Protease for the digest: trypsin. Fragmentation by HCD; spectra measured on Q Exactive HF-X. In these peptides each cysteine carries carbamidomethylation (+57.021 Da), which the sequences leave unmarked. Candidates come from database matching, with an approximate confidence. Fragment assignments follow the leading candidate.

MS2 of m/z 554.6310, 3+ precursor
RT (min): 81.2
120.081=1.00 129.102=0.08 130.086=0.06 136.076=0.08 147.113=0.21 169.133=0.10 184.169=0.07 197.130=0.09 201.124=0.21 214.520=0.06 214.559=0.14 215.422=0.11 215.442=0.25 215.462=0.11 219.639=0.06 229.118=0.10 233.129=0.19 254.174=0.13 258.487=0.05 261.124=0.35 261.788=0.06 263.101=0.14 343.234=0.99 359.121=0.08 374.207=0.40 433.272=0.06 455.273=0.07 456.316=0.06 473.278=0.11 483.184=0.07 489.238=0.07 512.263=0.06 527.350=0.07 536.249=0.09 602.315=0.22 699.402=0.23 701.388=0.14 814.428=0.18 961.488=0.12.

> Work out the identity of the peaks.
- y(1)+ +K, 147.113
- y(3)+ +PV, 343.234
- y(4)+ +I, 456.316
- y(5)+ +A, 527.350
- y(7)+ +GD, 699.402
- y(8)+ +D, 814.428
- y(9)+ +F, 961.488
- b(2)+ +VE, 229.118
- b(4)+ +PY, 489.238
- b(5)+ +L, 602.315
- b(6)+ +V, 701.388
- y(1)-H2O+, 129.102
- y(1)-NH3+, 130.086
- a(2)+, 201.124
- int PV-CO, 169.133
- int PV, 197.130
- int PY-CO, 233.129
- int PY, 261.124
- int FD, 263.101
- int DGDA, 359.121
- int PYL, 374.207
- int PYLV, 473.278
- Imm-F, 120.081
- Imm-Y, 136.076

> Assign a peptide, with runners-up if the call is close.
VEPYLVFDGDAIPVK [secure, 99%]

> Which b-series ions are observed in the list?
b2, b4, b5 and b6.

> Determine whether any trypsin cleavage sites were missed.
Count: 0.

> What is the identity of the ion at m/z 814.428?
At m/z 814.428 the ion is y(8)+, which denotes the last 8 residues (DGDAIPVK), charge 1+.

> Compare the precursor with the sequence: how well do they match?
Calculation gives m/z 554.6310, hence an error of 0.0 ppm.